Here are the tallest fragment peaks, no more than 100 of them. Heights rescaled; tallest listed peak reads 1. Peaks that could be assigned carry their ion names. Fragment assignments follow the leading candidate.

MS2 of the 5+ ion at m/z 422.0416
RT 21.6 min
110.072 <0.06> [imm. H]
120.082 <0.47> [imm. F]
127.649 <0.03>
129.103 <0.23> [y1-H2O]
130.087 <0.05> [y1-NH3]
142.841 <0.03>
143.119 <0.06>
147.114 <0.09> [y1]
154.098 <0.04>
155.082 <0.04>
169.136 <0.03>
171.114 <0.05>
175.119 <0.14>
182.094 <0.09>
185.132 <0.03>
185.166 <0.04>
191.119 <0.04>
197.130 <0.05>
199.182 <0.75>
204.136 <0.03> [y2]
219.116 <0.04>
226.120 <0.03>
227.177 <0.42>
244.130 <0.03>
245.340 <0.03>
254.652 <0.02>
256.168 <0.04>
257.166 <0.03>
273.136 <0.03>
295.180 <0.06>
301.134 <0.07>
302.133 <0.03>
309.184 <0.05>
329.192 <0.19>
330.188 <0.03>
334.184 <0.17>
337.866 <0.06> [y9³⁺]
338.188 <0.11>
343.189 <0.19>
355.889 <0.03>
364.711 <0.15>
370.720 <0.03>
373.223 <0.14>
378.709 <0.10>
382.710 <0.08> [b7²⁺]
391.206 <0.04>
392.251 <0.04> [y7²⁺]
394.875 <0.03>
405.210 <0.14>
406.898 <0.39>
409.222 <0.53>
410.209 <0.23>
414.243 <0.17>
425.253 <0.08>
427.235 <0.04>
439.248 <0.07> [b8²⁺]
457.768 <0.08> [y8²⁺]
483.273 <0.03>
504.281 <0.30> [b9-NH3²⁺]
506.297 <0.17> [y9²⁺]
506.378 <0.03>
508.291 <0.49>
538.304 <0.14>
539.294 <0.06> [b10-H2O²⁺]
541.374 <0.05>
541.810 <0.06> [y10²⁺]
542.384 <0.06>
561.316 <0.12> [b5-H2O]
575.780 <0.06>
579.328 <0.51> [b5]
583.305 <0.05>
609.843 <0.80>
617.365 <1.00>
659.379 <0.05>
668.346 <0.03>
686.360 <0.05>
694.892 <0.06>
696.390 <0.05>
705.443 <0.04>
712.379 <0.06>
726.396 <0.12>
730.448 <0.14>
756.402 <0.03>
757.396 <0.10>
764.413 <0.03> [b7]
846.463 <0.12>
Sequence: AKIEHANIFAPMNRPVLGK (firm)
PTMs: none | Chemical formula: C95H156N28O24S | Error: +7.0 ppm | Matched intensity: 23% | Bond coverage: 9 of 18 | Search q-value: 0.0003 | Protein: Anthranilate synthase component I (C3Y92_17745, A0A4P6HU30) | Position in protein: 171-189 | Precursor neutral mass: 2105.172 Da | Stretches of unproven order: A1-H5, A6-N7, N13-L17

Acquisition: Experimental condition: material: cells; genotype: wild type; treatment: electron donor: ethanol; dose: 20 mM; medium: sulfate basal medium with cobalt and vitamin B12; time: mid-exponential phase. The protein sample was treated with trypsin for digestion. Setup: Orbitrap Exploris 480, HCD.